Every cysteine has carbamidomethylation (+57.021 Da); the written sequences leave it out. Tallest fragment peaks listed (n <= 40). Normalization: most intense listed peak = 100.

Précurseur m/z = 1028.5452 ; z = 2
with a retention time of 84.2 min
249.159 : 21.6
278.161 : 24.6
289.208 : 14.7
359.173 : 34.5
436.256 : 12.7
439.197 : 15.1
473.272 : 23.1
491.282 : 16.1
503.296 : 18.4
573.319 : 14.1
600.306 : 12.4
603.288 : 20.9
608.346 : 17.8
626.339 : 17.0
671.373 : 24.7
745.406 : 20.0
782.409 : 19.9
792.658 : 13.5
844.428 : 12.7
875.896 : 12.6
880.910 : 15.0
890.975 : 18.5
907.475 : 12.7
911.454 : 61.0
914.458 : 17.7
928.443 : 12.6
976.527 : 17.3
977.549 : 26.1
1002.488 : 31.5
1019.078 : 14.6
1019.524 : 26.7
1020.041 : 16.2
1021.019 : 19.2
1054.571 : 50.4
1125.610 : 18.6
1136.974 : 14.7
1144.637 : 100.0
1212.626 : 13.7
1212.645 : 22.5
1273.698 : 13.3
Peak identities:
mz,ion
359.173,b3
439.197,b4-NH3
573.319,y5
603.288,b5
844.428,b8
914.458,b9-NH3
1002.488,b10
1019.524,p-H2O(2+)
1020.041,p-NH3(2+)
1054.571,y10
1125.610,y11
1212.645,y12
Call: FPNPFGLASAPPVTSGPMIR (90%)
Modifications: none
Error: +7.1 ppm
Explained intensity: 32%
Bonds covered: 6 of 19
Observed mass: 2055.076 Da
Residues whose order the peaks leave open: F1-N3, P4-F5, G6-A8, P11-S15, G16-R20

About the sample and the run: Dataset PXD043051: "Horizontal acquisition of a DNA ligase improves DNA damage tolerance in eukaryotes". Biological source: Adineta vaga. Recorded for this sample: material: whole animal soluble protein extract. Protease for the digest: trypsin. Spectrometer: timsTOF Pro.